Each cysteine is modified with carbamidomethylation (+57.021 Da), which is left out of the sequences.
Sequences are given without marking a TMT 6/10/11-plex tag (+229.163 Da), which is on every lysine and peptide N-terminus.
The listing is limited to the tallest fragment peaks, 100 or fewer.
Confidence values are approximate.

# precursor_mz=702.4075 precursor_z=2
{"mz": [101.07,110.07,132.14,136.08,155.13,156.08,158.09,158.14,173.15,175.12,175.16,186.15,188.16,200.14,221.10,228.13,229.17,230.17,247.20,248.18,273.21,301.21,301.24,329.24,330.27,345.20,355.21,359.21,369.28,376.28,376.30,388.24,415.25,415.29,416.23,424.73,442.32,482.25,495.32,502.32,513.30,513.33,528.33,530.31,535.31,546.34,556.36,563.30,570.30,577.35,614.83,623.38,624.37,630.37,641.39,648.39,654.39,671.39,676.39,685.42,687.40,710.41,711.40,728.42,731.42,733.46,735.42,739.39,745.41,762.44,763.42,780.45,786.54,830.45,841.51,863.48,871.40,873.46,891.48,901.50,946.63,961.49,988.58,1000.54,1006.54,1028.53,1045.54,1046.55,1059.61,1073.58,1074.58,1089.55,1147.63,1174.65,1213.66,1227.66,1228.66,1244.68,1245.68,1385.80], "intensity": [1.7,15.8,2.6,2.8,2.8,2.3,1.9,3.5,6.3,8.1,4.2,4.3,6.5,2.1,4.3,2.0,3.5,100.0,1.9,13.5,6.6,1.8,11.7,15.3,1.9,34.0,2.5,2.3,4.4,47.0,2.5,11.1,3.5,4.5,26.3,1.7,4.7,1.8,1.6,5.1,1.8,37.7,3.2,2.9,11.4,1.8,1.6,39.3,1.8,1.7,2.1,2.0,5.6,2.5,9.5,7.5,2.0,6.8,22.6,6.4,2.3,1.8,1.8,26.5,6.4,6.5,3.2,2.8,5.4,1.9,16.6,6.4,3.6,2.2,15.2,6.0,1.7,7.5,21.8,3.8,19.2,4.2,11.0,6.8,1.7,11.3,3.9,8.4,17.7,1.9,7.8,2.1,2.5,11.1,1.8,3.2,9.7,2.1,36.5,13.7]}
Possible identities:
  DAFLSQHK (0.99)
PTMs: only the fixed ones
Formula: C58[13C]8H104N14[15N]2O17
Error: +2.1 ppm
Bond coverage: 7 of 7
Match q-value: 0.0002
Neutral mass: 1402.800 Da
Residues the ladder does not order: none
Labelled peaks:
y1: 376.28
y2: 513.33
y3: 641.39
y4: 728.42
y5: 841.51
y6: 988.58
y7: 1059.61
y7++: 530.31
b1: 345.20
b2: 416.23
b3: 563.30
b4: 676.39
b5: 763.42
b6: 891.48
b7: 1028.53
y2-H2O: 495.32
y3-H2O: 623.38
y3-NH3: 624.37
y4-H2O: 710.41
y4-NH3: 711.40
b5-H2O: 745.41
b6-H2O: 873.46
a2: 388.24
a3: 535.31
a4: 648.39
a5: 735.42
a6: 863.48
a7: 1000.54
Imm-Q: 101.07
Imm-H: 110.07
cleaved tag: 230.17

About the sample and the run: Species sampled: Staphylococcus aureus. The sample: tmt mix: ticagrelor doses and temperatures (2D thermal proteome profiling). Digested with trypsin. Spectra from Q Exactive.